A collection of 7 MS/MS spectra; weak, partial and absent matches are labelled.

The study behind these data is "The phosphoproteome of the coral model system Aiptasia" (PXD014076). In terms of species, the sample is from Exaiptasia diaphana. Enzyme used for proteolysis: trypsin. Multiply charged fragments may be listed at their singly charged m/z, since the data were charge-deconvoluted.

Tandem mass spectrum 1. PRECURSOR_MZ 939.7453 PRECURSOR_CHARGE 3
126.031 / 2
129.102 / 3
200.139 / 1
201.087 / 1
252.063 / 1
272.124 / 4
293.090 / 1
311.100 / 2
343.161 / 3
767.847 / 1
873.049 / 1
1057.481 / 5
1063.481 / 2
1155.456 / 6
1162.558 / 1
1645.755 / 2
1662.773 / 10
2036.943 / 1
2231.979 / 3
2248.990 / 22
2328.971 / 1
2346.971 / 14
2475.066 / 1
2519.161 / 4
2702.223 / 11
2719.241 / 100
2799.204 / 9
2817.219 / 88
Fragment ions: 1155.456: y10 | 2346.971: y20 | 2475.066: y21 +K | 873.049: y23+++ +AA | 201.087: b2 +AE | 272.124: b3 +A | 343.161: b4 +A | 1063.481: b10 | 1162.558: b11 +V | 767.847: b14++ +EEN | 1662.773: b15 +K | 129.102: y1-H2O | 1057.481: y10-H3PO4 | 2248.990: y20-H3PO4 | 2328.971: y20-H2O | 2519.161: y23-H3PO4 | 1645.755: b15-NH3 | 2817.219: precursor
Best match: AEAAKPDENHVEENKPAEESQS[+79.9663]AEK
How sure: about even, 45%
Alternative assignments: AEAAKPDENHVEENKPAEES[+79.9663]QSAEK - about even, 40%

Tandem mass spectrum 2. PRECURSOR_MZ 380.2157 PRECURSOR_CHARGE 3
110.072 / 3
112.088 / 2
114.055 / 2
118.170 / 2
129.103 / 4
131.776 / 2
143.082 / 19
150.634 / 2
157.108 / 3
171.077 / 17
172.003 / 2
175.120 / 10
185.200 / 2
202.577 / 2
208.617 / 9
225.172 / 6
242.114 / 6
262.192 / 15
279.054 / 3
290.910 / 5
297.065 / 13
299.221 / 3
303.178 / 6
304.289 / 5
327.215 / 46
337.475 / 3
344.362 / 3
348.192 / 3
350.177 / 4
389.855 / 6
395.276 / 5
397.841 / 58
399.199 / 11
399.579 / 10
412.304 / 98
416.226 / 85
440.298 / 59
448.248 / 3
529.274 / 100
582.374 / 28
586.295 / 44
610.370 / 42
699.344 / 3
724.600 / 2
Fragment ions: 175.120: y1 +R | 303.178: y3 +GA | 416.226: y4 +P[+15.9949] | 208.617: y4++ | 529.274: y5 +P[+15.9949] | 586.295: y6 +G | 699.344: y7 +P[+15.9949] | 350.177: y7++ | 327.215: b3 +RIG | 440.298: b4 +I | 610.370: b6 +P[+15.9949]G | 157.108: y1-H2O | 399.199: y4-NH3 | 299.221: a3 | 412.304: a4 | 582.374: a6 | 143.082: internal P[+15.9949]G-CO | 171.077: internal P[+15.9949]G | 242.114: internal P[+15.9949]GA | 112.088: immonium R-NH3
Best match: RIGIP[+15.9949]GP[+15.9949]P[+15.9949]GAR
How sure: highly likely, 90%

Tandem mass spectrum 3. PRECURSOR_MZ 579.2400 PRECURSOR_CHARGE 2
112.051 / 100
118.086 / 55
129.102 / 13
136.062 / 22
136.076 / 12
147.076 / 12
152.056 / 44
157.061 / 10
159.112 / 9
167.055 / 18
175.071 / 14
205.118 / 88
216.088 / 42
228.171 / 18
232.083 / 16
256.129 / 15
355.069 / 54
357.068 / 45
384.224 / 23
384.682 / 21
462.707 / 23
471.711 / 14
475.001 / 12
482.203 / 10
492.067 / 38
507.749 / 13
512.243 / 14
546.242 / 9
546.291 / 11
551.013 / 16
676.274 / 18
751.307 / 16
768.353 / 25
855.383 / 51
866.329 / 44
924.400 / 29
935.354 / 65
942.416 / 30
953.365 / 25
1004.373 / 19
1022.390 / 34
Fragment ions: 118.086: y1 +V | 205.118: y2 +S | 676.274: y7 | 228.171: b2 +KV | 482.203: b4 +SS[+79.9663] | 751.307: b7 +PGD | 866.329: b8 +D | 953.365: b9 +S | 384.224: b4-H3PO4 | 768.353: b8-H3PO4 | 384.682: b8-H3PO4++ | 855.383: b9-H3PO4 | 935.354: b9-H2O | 942.416: b10-H3PO4 | 1022.390: b10-H2O | 471.711: b10-H3PO4++ | 147.076: internal SS-CO | 157.061: internal SS-H2O | 175.071: internal SS
Best match: KVSS[+79.9663]PGDDSSV
How sure: about even, 60%
Alternative assignments: KVS[+79.9663]SPGDDSSV - less likely, 35%

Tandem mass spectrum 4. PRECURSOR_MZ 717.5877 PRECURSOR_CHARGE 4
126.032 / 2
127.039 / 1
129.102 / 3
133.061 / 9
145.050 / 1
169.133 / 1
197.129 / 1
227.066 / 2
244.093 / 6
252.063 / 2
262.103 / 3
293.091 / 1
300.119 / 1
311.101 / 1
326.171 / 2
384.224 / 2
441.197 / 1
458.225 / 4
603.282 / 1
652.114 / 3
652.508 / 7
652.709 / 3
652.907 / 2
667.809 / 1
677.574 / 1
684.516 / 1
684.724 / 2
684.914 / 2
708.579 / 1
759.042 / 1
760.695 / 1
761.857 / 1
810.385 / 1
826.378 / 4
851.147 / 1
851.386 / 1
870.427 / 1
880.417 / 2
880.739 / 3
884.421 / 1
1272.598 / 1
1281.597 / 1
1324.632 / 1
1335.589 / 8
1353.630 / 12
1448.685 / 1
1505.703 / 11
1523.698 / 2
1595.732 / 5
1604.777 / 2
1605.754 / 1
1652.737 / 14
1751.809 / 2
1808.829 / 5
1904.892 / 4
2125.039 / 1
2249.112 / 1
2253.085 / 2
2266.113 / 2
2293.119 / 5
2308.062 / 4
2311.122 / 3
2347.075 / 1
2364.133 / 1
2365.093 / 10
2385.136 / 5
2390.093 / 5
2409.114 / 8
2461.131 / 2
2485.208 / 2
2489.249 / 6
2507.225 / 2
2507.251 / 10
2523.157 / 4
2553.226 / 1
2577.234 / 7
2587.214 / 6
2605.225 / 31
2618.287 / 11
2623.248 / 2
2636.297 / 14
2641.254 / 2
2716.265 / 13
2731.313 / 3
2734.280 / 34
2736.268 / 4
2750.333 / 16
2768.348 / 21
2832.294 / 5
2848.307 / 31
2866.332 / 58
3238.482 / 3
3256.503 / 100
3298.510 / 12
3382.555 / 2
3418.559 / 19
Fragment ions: 133.061: y1 +N | 262.103: y2 +E | 458.225: y4 +PV | 826.378: y14++ | 2385.136: y20 | 1595.732: b13 | 2308.062: b19 | 2409.114: b20 +T | 2605.225: b22 +PV | 2734.280: b23 +E | 244.093: y2-H2O | 441.197: y4-NH3 | 2553.226: y22-H2O | 384.224: b4-H3PO4 | 2311.122: b20-H3PO4 | 2507.251: b22-H3PO4 | 2587.214: b22-H2O | 2636.297: b23-H3PO4 | 2716.265: b23-H2O | 2577.234: a22 | 2866.332: precursor | 326.171: internal PVE
Best match: KS[+79.9663]SVPIKEHEHQDTVHHTHTPVEN via the M+1 peak
How sure: about even, 45%
Alternative assignments: KSS[+79.9663]VPIKEHEHQDTVHHTHTPVEN via the M+1 peak - about even, 40%; none of these - less likely, 15%

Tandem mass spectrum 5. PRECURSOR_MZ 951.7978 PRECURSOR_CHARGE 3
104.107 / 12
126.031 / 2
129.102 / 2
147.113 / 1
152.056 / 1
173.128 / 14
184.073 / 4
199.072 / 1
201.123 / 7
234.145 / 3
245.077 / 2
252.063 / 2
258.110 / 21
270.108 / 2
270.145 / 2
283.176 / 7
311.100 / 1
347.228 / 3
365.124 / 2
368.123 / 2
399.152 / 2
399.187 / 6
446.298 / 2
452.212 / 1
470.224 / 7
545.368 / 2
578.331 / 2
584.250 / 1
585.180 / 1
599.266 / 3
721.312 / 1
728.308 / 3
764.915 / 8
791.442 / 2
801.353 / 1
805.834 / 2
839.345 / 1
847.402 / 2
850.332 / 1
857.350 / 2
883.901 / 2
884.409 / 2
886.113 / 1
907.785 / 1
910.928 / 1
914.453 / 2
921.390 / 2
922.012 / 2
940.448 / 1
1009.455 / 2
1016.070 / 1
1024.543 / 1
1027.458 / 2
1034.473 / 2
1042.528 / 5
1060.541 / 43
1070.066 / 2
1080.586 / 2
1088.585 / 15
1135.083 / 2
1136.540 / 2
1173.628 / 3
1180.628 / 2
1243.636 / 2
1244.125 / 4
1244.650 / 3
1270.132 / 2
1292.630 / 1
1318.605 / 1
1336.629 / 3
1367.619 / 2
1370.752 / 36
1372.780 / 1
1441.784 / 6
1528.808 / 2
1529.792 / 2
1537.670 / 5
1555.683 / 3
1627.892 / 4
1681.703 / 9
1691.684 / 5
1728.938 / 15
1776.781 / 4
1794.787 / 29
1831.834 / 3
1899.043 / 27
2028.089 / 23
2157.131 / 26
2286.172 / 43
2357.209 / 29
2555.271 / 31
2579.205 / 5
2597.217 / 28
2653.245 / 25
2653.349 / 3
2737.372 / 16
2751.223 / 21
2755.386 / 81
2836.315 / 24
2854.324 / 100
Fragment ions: 147.113: y1 +K | 234.145: y2 +S | 347.228: y3 +I | 446.298: y4 +V | 545.368: y5 +V | 1088.585: y10 | 1370.752: y13 +PGK | 1441.784: y14 +A | 764.915: y15++ +S | 1627.892: y16 +V | 1728.938: y17 +T | 1899.043: y19 +GL | 2028.089: y20 +E | 2157.131: y21 +E | 2286.172: y22 +E | 2357.209: y23 +A | 1243.636: y24++ +E | 2653.245: y25 +S[+79.9663] | 201.123: b2 +TV | 368.123: b3 +S[+79.9663] | 129.102: y1-H2O | 1070.066: y21-H2O++ | 1135.083: y22-NH3++ | 2555.271: y25-H3PO4 | 1318.605: y25-NH3++ | 270.145: b3-H3PO4 | 399.187: b4-H3PO4 | 470.224: b5-H3PO4 | 599.266: b6-H3PO4 | 728.308: b7-H3PO4 | 857.350: b8-H3PO4 | 1027.458: b10-H3PO4 | 173.128: a2 | 283.176: internal PGK
Best match: TVS[+79.9663]EAEEEGLTVSAPGKPETTDVVISK
How sure: almost certain, 98%

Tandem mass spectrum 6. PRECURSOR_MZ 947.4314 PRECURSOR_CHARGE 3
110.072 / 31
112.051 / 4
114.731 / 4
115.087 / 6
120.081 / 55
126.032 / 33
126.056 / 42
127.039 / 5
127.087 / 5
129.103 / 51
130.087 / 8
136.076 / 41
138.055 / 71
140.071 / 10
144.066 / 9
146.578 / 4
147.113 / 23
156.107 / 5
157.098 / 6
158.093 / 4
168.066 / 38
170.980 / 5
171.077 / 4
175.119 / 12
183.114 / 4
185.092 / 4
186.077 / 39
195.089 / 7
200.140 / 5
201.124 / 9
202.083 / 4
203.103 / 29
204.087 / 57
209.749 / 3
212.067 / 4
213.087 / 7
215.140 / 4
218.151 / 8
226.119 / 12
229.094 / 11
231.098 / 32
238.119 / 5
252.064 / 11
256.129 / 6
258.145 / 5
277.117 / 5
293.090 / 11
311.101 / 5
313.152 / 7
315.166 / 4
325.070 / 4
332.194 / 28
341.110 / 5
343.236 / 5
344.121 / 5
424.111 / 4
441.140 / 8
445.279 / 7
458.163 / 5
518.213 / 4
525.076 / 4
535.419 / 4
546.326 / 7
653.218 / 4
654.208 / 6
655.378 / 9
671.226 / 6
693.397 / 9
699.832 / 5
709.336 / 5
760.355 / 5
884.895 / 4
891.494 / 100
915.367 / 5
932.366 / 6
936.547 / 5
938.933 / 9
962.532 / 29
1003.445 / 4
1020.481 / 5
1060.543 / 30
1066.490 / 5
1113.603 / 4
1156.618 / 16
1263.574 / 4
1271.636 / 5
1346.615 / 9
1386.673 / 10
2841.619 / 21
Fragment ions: 147.113: y1 +K | 218.151: y2 +A | 332.194: y3 +N | 445.279: y4 +L | 546.326: y5 +T | 693.397: y6 +F | 891.494: y8 +PT | 962.532: y9 +A | 1156.618: y11 +GH | 1271.636: y12 +N[+0.9840] | 1020.481: y19++ | 231.098: b2 +TE | 129.103: y1-H2O | 130.087: y1-NH3 | 200.140: y2-H2O | 201.124: y2-NH3 | 315.166: y3-NH3 | 213.087: b2-H2O | 671.226: b6-NH3 | 203.103: a2 | 344.121: internal NND | 458.163: internal NNND | 110.072: immonium H | 120.081: immonium F
Best match: TENNNDLFSGSFENN[+0.9840]GHAPTFTLNAK
How sure: highly likely, 90%

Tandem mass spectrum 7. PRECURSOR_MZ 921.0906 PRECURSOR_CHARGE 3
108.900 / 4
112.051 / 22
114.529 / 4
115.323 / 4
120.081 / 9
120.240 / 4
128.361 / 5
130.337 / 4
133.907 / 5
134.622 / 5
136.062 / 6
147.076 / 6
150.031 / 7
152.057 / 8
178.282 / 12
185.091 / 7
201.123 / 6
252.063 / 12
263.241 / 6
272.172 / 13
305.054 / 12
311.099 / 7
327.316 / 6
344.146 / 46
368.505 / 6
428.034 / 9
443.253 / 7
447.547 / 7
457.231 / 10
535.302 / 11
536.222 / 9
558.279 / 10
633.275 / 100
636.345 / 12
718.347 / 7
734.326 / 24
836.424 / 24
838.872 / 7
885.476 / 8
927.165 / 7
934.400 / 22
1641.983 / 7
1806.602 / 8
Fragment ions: 272.172: y2 +PR | 536.222: y4 +PS[+79.9663] | 633.275: y5 +P | 734.326: y6 +T | 934.400: y8 +AE | 344.146: b3 +DDL | 457.231: b4 +L | 558.279: b5 +T | 535.302: y5-H3PO4 | 636.345: y6-H3PO4 | 836.424: y8-H3PO4 | 718.347: y14-H3PO4++ | 443.253: internal DLLT
Best match: DDLLTLNVENTPTTNGEAETPPS[+79.9663]PR
How sure: highly likely, 90%